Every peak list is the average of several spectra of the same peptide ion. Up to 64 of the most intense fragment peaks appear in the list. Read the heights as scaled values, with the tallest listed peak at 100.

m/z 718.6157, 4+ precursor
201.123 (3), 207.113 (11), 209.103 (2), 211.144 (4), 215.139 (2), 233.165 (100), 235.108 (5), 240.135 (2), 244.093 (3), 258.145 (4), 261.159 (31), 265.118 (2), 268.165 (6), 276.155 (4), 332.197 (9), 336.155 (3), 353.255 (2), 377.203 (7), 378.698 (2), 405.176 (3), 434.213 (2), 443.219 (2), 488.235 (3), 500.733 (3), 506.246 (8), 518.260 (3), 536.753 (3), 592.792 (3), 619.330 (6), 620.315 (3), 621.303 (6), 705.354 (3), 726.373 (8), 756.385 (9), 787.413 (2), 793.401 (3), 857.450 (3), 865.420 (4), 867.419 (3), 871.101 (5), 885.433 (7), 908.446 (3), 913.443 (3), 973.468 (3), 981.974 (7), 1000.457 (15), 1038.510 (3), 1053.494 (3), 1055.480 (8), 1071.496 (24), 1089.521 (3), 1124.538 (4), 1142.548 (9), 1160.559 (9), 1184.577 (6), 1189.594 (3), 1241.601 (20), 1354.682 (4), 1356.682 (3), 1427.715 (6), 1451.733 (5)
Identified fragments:
  276.16 y2 +EK
  377.20 y3 +T
  506.25 y4 +E
  619.33 y5 +I
  756.39 y6 +H
  378.70 y6^2
  885.43 y7 +E
  443.22 y7^2
  1000.46 y8 +D
  500.73 y8^2
  1071.50 y9 +A
  1184.58 y10 +L
  592.79 y10^2
  1241.60 y11 +G
  621.30 y11^2
  1354.68 y12 +L
  1451.73 y13 +P
  726.37 y13^2
  913.44 y17^2
  981.97 y18^2 +H
  1038.51 y19^2 +L
  871.10 y24^3
  261.16 b2 +FI
  332.20 b3 +A
  258.15 y2-18
  488.24 y4-18
  867.42 y7-18
  434.21 y7-18^2
  1053.49 y9-18
  973.47 y18-17^2
  233.17 a2
  201.12 int(SL)
  207.11 int(AY-28)
  209.10 int(HA)
  211.14 int(PL)
  235.11 int(AY)
  265.12 int(YT)
  268.17 int(PLG)
  336.16 int(AYT)
Peptide: FIAYTSLLHADTSPLGLADEHIETEK (near certain, 99%)
Modifications: none; Protein match: Quinone oxidoreductase 2 (qorB, P39315); Protein positions: 98-123; Order not shown by the fragments: F1-I2, Y4-L7, A10-S13, E25-K26

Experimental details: Sampled organism(s): Escherichia coli. Fragmentation type: HCD.